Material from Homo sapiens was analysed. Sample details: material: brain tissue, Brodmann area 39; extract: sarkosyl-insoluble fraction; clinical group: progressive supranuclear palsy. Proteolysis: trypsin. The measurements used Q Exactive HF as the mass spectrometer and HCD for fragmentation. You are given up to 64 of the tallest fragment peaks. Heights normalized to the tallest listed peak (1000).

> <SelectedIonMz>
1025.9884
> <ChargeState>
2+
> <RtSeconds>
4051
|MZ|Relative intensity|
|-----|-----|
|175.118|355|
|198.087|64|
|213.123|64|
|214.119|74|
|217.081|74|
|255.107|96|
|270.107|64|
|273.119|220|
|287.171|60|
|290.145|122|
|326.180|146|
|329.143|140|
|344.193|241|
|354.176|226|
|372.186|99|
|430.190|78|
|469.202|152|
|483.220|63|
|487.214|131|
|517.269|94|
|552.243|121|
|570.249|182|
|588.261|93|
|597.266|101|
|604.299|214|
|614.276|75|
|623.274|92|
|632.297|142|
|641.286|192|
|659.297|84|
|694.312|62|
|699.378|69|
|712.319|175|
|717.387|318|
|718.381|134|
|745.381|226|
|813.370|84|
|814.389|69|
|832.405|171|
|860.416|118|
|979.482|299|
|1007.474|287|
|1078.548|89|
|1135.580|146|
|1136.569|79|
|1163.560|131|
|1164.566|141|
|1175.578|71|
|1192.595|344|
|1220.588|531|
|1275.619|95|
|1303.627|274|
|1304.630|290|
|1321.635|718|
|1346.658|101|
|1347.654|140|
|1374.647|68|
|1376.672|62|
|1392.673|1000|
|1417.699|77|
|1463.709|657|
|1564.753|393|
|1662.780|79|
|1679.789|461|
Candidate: GTGGVDTAAT[Formyl]GGVFDISNLDR (40%); alternatively GTGGVDTAATGGVFDIS[Formyl]NLDR (30%)
Precursor neutral mass: 2049.962 Da
Fragment annotation for the first candidate: y13+ = 1392.673, y12+ = 1321.635, y14+ = 1463.709, y16+ = 1679.789, y15+ = 1564.753, y1+ = 175.118, y11+ = 1192.595, y6+ = 717.387, y8+ = 979.482, y12-H2O+ 13C = 1304.630, y12-H2O+ = 1303.627, a5+ = 344.193, b5-H2O+ = 354.176, b4+ = 273.119, y5+ = 604.299, b8-H2O+ = 641.286, b7-H2O+ = 570.249, b9-H2O+ = 712.319, b6-H2O+ = 469.202, y10+ = 1135.580, int GGVD = 329.143, b6+ = 487.214, y2+ = 290.145, b5+ = 372.186, b4-H2O+ = 255.107, y4+ = 517.269, b7+ = 588.261, y9+ = 1078.548, b8+ = 659.297, int DISN = 430.190, int GGV = 214.119, int DT = 217.081, y6-H2O+ = 699.378, b3-H2O+ = 198.087